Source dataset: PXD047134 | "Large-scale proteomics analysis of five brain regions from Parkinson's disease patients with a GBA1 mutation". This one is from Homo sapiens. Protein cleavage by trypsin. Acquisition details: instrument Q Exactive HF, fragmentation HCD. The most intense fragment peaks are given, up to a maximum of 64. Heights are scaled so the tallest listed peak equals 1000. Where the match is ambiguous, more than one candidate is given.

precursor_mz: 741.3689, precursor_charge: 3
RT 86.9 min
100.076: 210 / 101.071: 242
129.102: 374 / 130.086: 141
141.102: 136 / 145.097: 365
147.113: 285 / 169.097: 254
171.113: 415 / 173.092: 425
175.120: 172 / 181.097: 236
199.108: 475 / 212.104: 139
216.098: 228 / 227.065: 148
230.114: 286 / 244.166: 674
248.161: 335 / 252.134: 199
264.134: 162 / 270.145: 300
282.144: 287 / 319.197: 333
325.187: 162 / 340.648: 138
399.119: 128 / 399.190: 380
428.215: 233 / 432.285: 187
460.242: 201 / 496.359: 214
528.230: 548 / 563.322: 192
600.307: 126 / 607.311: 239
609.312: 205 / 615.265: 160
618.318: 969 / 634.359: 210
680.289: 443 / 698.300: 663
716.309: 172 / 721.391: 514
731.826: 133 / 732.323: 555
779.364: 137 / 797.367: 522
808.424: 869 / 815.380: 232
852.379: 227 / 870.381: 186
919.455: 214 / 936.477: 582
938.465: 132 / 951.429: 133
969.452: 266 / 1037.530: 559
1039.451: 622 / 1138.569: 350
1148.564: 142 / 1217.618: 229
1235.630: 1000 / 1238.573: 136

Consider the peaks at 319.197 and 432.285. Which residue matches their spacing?
The residue matching the gap of 113.088 is leucine or isoleucine (L/I), residue mass 113.084.

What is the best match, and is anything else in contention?
ATPATEESTVPTTQSSAMLATK
Confidence: 99%

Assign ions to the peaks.
101.071 Imm-Q, 129.102 y(1)-H2O, 130.086 y(1)-NH3, 141.102 PA-CO internal, 145.097 a(2), 147.113 y(1), 169.097 PA internal, 171.113 TP-CO internal, 173.092 b(2), 181.097 TP-H2O internal, 199.108 TP internal, 212.104 TQ-H2O internal, 216.098 QS internal, 230.114 TQ internal, 248.161 y(2), 252.134 b(3)-H2O, 270.145 b(3), 319.197 y(3), 399.190 PATE internal, 428.215 PTTQ internal, 432.285 y(4), 528.230 PATEE internal, 563.322 y(5), 609.312 y(12)-H2O^2+, 615.265 PATEES internal, 618.318 y(12)^2+, 634.359 y(6), 721.391 y(7), 808.424 y(8), 870.381 b(9)-H2O, 919.455 y(9)-NH3, 936.477 y(9), 969.452 b(10)-H2O, 1037.530 y(10), 1138.569 y(11), 1217.618 y(12)-H2O, 1235.630 y(12)

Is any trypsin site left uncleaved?
No site was missed.

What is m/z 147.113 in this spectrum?
The signal at m/z 147.113 corresponds to y(1), namely the last residue (K), charge 1+.

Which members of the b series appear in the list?
b2 and b3.